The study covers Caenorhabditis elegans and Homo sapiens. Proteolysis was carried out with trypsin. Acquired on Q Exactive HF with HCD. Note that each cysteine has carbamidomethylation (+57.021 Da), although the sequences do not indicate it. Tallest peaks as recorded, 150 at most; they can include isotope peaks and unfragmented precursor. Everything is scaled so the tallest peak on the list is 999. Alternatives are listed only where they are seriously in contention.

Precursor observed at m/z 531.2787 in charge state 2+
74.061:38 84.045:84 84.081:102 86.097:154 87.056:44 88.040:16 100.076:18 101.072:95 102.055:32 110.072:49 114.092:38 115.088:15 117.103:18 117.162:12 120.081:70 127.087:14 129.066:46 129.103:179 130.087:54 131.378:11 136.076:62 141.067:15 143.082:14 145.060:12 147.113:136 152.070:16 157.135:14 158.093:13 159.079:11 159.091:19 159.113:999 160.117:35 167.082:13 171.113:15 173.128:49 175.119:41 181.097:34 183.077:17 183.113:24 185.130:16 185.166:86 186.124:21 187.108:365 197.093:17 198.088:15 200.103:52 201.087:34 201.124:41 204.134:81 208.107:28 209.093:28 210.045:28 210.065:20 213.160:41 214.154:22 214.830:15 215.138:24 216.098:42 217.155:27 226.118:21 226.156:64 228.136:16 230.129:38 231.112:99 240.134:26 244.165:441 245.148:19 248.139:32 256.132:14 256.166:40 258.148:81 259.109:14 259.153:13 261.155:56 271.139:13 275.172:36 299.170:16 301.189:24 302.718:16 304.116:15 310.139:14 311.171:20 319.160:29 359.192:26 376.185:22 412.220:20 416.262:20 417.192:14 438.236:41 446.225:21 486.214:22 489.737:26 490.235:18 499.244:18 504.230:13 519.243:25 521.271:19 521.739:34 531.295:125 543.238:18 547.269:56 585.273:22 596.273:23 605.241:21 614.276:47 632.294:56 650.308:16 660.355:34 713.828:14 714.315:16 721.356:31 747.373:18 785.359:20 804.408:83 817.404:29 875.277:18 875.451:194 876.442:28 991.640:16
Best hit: SVAGSLTSDPK, almost certain, 99%
Calculated mass: 1060.5401 Da
Matched intensity: 58%
Bond coverage: 8 of 10
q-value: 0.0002
Order not fixed by the main ion series: S1-V2, G4-S5
Fragment matches:
74.061	imm. T
84.081	imm. K-NH3
86.097	imm. L/I
88.040	imm. D
101.072	internal AG-CO
129.066	internal AG
129.103	y1-H2O
130.087	y1-NH3
145.060	internal GS
147.113	y1
159.113	a2
160.117	a2 isotope
171.113	internal VA
173.128	internal SL-CO
183.113	internal SL-H2O
187.108	b2
198.088	internal AGS-H2O
201.124	internal SL
215.138	internal LT
216.098	internal AGS
226.156	y2-H2O
228.136	internal VAG
240.134	b3-H2O
244.165	y2
258.148	b3
259.153	b3 isotope
304.116	internal TSD
359.192	y3
446.225	y4
547.269	y5
660.355	y6
804.408	y8
875.451	y9